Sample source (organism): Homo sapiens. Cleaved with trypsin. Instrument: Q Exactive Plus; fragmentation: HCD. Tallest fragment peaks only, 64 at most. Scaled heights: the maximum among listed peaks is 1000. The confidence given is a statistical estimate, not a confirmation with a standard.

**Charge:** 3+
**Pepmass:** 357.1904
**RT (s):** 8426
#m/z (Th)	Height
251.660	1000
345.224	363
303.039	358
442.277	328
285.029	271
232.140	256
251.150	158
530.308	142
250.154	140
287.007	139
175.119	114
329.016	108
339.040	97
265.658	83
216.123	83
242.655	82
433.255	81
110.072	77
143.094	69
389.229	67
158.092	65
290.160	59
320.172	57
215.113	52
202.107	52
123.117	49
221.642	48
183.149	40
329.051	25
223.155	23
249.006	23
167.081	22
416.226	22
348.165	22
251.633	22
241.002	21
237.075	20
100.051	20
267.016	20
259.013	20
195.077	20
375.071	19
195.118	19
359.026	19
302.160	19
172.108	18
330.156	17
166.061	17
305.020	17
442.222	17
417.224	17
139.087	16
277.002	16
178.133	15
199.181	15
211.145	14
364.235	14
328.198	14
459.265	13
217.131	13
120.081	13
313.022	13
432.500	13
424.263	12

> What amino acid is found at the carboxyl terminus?
R = arginine.

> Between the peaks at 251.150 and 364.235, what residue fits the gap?
Delta = 113.085; match: leucine or isoleucine (L/I) (residue mass 113.084).

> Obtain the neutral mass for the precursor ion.
Neutral mass: 1068.549 Da; formula: (m/z − 1.00728) × 3.

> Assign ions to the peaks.
y1 +R	175.119
y2 +G	232.140
y3 +L	345.224
y4 +P	442.277
y4++	221.642
b2 +LH	251.150
b3 +L	364.235
y1-NH3	158.092
y2-NH3	215.113
y3-NH3	328.198
b4-H3PO4	433.255
b4-H3PO4++	217.131
b5-H3PO4	530.308
b5-H3PO4++	265.658
a2	223.155
immonium H	110.072

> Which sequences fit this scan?
  LHLS(+79.97)PPLGR (prob. 0.99)